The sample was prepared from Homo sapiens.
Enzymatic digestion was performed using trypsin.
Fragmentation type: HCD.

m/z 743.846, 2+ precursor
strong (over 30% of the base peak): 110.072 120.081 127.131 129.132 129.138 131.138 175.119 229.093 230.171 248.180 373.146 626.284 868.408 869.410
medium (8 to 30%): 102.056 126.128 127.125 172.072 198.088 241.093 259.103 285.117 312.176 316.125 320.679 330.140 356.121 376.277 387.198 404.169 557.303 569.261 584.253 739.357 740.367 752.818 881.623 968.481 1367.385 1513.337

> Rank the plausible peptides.
(carb)-TNGGFVELGPC(cam)HR [0.99]

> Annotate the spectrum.
- immonium E, 102.056
- immonium H, 110.072
- immonium F, 120.081
- int(NG), 172.072
- y1, 175.119
- int(NGG), 229.093
- b2-H2O, 241.093
- b2, 259.103
- y2, 312.176
- b3, 316.125
- b4-NH3, 356.121
- b4, 373.146
- y4, 569.261
- y5, 626.284
- y7, 868.408

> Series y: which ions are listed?
y1, y2, y4, y5 and y7.